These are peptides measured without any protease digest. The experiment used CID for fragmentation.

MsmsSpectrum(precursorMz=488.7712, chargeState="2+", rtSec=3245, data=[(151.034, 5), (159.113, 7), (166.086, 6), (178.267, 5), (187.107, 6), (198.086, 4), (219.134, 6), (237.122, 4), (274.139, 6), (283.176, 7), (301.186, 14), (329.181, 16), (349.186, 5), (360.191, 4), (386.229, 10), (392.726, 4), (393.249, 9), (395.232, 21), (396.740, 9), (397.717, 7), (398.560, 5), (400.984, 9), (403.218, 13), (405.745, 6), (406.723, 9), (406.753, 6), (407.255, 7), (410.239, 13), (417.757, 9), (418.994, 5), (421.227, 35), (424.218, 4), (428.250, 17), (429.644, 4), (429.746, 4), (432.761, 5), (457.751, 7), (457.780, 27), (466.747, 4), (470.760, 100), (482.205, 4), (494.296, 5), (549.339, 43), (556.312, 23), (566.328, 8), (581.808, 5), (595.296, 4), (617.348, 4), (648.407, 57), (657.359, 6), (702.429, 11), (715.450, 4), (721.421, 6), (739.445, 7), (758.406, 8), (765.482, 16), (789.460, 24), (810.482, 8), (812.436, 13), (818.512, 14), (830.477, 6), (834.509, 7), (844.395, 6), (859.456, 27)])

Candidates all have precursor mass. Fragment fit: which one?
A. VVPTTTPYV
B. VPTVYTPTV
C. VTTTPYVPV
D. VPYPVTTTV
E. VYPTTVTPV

D: VPYPVTTTV.

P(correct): 99%
Fragment ions: 219.134 y2+, 360.191 b3+, 403.218 y4-H2O+, 421.227 y4+, 556.312 b5+, 617.348 y6+, 657.359 b6+, 758.406 b7+, 859.456 b8+